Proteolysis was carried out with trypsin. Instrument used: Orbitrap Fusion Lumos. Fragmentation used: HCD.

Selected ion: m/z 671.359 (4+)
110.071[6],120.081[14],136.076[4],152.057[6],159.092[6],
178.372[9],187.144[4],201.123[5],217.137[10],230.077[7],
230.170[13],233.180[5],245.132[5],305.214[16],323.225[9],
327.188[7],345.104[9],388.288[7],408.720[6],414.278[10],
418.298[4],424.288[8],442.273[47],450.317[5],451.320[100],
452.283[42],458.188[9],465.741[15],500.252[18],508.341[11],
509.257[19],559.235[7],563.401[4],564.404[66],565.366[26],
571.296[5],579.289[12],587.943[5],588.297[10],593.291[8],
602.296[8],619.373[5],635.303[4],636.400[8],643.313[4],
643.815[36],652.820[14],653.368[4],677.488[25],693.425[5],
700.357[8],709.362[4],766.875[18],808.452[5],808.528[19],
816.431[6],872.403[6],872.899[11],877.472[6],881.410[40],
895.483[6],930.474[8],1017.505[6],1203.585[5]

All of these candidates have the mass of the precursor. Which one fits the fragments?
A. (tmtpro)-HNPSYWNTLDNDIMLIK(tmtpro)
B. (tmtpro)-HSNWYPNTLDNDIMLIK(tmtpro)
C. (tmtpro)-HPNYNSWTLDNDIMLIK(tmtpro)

Chosen: C ((tmtpro)-HPNYNSWTLDNDIMLIK(tmtpro)). Matched b and y fragment ions: 13 for A, 11 for B and 19 for C.

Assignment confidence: confident
Peak assignments: y1 = 451.320; y2 = 564.404; y3 = 677.488; y4 = 808.528; b1 = 442.273; b3 = 653.368; b3^2 = 327.188; b4 = 816.431; b4^2 = 408.720; b5 = 930.474; b5^2 = 465.741; b6 = 1017.505; b6^2 = 509.257; b7 = 1203.585; b7^2 = 602.296; b8^2 = 652.820; b9^2 = 709.362; b10^2 = 766.875; b12^2 = 881.410; b6-18^2 = 500.252; b7-18^2 = 593.291; b8-18^2 = 643.815; b9-18^2 = 700.357; b12-18^2 = 872.403; b12-17^2 = 872.899; a1 = 414.278; int IM-28 = 217.137; int DN = 230.077; int IM = 245.132; int DND = 345.104; int LDND = 458.188; immonium H = 110.071; immonium Y = 136.076; immonium W = 159.092; whole tag = 305.214